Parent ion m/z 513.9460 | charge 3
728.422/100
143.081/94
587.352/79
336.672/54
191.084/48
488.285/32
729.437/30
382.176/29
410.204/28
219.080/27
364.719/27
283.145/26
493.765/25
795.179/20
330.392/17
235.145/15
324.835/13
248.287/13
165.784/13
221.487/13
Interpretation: SMVYFALPAIDGKK, weak, 60%
Assigned peaks: 728.422 -> y7, 364.719 -> y7^2, 219.080 -> b2 +SM, 191.084 -> a2, 382.176 -> int. YFA, 410.204 -> int. VYF

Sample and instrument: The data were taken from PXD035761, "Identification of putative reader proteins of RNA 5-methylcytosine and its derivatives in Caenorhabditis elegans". This sample is of Caenorhabditis elegans origin. Sample conditions: material: whole worm lysate, RNA bait pulldown; time: gravid adult; medium: NGM plates with E. coli HB101. Protein digestion was performed with trypsin. MS used: Q Exactive. These are deconvoluted peaks, so an ion of higher charge, the precursor included, can appear at its 1+ m/z.